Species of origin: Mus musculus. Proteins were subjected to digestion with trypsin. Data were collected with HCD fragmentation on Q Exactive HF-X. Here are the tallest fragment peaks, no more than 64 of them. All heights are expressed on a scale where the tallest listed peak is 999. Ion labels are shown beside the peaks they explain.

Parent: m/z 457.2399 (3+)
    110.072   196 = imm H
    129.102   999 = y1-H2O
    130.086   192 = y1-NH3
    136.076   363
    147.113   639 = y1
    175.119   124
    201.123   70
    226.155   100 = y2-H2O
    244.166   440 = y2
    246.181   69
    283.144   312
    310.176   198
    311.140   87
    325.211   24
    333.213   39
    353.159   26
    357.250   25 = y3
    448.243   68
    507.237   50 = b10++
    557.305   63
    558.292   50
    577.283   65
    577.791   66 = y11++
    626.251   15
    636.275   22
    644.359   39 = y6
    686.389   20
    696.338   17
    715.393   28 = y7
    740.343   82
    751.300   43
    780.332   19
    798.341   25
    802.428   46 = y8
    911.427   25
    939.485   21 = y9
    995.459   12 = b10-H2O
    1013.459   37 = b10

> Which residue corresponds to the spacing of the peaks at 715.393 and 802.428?
A residue mass of 87.032, that of serine (S), matches the observed gap of 87.035.

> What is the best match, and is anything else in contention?
SKSQHSADTALPK - 99%

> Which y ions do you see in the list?
y1, y2, y3, y6, y7, y8, y9 and y11.

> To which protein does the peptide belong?
Treacle protein domain-containing protein (Tcof1, Q3TAB2), residues 462 to 474.

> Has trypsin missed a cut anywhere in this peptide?
It contains 1, located after K2.